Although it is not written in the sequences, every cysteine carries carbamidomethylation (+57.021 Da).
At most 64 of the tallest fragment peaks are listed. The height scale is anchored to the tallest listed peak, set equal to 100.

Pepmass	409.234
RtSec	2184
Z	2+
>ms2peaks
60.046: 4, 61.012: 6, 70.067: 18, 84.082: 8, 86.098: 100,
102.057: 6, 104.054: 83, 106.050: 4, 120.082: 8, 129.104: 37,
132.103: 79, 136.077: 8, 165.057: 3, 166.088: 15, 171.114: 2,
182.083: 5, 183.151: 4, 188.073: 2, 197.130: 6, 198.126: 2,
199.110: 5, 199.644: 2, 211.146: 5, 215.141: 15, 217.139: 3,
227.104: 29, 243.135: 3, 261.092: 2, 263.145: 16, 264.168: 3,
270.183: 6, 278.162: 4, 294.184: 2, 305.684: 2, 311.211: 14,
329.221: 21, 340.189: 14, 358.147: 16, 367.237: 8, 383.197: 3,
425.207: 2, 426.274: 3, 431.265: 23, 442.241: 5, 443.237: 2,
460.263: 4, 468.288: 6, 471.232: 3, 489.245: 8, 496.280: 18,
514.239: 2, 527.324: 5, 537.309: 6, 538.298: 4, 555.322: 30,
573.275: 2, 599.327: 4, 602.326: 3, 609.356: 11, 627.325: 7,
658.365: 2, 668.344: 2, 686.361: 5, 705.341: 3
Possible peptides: {"SKLPEML": "near certain"}
Modifications: none
Formula: C36H64N8O11S
Bonds covered: 5 of 6
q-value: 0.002
Source protein: Glutathione S-transferase class-mu 26 kDa isozyme (P08515)
Location: 124-130
Protein's organism: Schistosoma japonicum
Neutral mass: 816.453 Da
Stretches of unproven order: S1-K2
What each peak is: 60.046 -> a(1), 70.067 -> immonium P, 84.082 -> immonium K-NH3, 86.098 -> immonium L/I, 102.057 -> immonium E, 104.054 -> immonium M, 132.103 -> y(1), 183.151 -> internal LP-CO, 198.126 -> b(2)-H2O, 199.110 -> b(2)-NH3, 211.146 -> internal LP, 227.104 -> internal PE, 261.092 -> internal EM, 263.145 -> y(2), 278.162 -> b(5)++, 311.211 -> b(3)-H2O, 329.221 -> b(3), 340.189 -> internal LPE, 358.147 -> internal PEM, 426.274 -> b(4), 468.288 -> internal KLPE, 471.232 -> y(4)-H2O, 489.245 -> y(4), 527.324 -> a(5), 537.309 -> b(5)-H2O, 538.298 -> b(5)-NH3, 555.322 -> b(5), 602.326 -> y(5), 658.365 -> a(6), 668.344 -> b(6)-H2O, 686.361 -> b(6)

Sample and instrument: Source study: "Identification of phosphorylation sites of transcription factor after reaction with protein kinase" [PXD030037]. Species sampled: Malus domestica. Conditions of this sample: extract: in-gel chymotrypsin digest. The peptides come from proteins digested with chymotrypsin. The instrument in this experiment was Q Exactive.